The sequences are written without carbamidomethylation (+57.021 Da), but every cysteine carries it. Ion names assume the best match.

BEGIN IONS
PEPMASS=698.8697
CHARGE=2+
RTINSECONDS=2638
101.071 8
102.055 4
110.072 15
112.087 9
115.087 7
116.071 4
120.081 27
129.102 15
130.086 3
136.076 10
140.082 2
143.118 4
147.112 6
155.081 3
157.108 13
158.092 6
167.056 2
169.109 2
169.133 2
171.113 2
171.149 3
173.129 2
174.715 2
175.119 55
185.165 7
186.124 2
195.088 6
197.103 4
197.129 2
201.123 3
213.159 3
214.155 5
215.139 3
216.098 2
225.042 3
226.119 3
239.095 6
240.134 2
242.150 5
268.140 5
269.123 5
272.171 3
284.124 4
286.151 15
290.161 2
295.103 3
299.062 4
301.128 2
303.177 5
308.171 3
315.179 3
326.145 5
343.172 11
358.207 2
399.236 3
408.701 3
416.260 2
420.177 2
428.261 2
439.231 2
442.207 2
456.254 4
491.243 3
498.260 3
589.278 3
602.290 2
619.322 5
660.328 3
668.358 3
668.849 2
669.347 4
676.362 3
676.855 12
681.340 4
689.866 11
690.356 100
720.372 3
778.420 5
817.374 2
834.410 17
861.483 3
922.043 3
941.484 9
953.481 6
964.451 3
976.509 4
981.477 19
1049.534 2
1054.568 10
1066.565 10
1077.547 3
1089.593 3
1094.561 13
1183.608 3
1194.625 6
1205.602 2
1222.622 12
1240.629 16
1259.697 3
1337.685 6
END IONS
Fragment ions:
Imm-Q 101.071
Imm-E 102.055
Imm-R-17 112.087
Imm-F 120.081
Imm-Y 136.076
y1-18 157.108
y1-17 158.092
y1 175.119
b2-17 197.103
internal-IQ-28 214.155
internal-TN 216.098
internal-IQ 242.150
y2-17 286.151
y2 303.177
a3 315.179
b3-17 326.145
b3 343.172
y3-17 399.236
b7-18^2 408.701
y3 416.260
a4 428.261
b4-17 439.231
b4 456.254
b8^2 491.243
b5-17 602.290
b5 619.322
precursor-18^2 689.866
precursor-17^2 690.356
b6 720.372
y6 778.420
b7 834.410
y7 941.484
a8 953.481
b8-17 964.451
b8 981.477
y8 1054.568
a9 1066.565
b9 1094.561
y9 1183.608
a10 1194.625
b10-17 1205.602
b10 1222.622
y10 1240.629
Match: RGEIYTNFIQR (prob. 99%)
PTMs: none; Calculated mass: 1395.7259 Da; Share of listed intensity explained: 68%; Cleavages seen: 10 of 10; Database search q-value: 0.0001; Precursor neutral mass: 1395.725 Da

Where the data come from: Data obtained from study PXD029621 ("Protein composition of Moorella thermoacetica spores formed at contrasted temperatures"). The sample derives from Moorella thermoacetica ATCC 39073. Sample details: strain: ATCC 39073; material: spores; treatment: sporulation at 55 °C; medium: meat liver agar; extract: total spore protein extract. Proteins were cut into peptides with trypsin. Fragment spectra were generated by HCD and measured on Exactive Plus.